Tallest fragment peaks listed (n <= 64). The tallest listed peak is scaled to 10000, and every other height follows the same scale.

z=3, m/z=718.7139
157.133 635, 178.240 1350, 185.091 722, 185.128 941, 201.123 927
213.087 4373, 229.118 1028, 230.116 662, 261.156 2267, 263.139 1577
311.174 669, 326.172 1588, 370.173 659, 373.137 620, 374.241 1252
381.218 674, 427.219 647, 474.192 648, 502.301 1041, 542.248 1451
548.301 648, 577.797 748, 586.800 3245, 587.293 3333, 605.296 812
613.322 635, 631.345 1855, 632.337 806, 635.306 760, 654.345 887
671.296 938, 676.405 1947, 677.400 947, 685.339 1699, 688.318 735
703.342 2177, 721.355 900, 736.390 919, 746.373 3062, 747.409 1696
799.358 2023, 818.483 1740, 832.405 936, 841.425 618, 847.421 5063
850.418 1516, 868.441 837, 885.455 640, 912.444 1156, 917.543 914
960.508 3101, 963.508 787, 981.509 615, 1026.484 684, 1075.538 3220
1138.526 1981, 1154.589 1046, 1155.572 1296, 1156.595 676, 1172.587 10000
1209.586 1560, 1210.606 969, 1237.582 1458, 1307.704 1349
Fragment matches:
381.218: y3 +AYK
676.405: y6 +PVV
818.483: y8 +AA
917.543: y9 +V
1307.704: y13
654.345: y13(2+)
885.455: y16(2+) +WLY
185.128: b2 +LA
847.421: b7
1138.526: b10 +PD(na)G
1237.582: b11 +V
157.133: a2
1209.586: a11
Best match: LAEAWLYPDGVVAAPVVAYK with a sodium ion in place of a proton (+21.982 Da); the site is not settled [40%]

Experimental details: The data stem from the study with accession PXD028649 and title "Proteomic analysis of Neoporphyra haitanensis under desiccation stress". The sample analysed here came from Pyropia haitanensis. Cleaved with trypsin. Fragmentation by HCD; spectra measured on Orbitrap Fusion Lumos.